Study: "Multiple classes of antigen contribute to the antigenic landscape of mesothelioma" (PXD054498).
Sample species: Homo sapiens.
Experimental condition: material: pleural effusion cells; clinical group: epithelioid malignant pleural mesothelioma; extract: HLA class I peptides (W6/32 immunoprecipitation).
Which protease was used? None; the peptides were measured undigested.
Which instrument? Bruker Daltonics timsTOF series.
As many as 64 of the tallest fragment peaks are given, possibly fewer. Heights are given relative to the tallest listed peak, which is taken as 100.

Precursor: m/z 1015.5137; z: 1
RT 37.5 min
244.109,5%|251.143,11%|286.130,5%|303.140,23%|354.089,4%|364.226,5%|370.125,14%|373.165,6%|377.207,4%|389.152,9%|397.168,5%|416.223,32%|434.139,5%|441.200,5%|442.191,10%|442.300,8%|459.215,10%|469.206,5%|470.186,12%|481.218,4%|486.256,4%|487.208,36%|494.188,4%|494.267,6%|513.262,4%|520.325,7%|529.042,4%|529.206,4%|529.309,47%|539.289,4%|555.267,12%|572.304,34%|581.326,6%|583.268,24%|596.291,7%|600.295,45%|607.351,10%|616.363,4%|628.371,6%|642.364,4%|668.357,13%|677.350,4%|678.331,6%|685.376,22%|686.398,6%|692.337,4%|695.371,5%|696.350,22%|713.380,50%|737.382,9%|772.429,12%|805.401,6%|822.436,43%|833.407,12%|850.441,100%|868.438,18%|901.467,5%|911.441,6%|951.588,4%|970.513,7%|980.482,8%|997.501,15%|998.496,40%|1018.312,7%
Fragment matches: 303.140: y2 +HF, 416.223: y3 +L, 529.309: y4 +L, 628.371: y5 +V, 685.376: y6 +G, 772.429: y7 +S, 901.467: y8 +E, 487.208: b5, 600.295: b6 +L, 713.380: b7 +L, 850.441: b8 +H, 370.125: b4-H2O, 469.206: b5-H2O, 470.186: b5-NH3, 583.268: b6-NH3, 695.371: b7-H2O, 696.350: b7-NH3, 833.407: b8-NH3, 459.215: a5, 572.304: a6, 822.436: a8, 997.501: p-H2O, 998.496: p-NH3, 251.143: int. LH, 364.226: int. LLH, 373.165: int. ESGV
Assignment: NESGVLLHF
Probability correct: 0.99
Modifications: none; Matched intensity: 73%; Precursor neutral mass: 1014.506 Da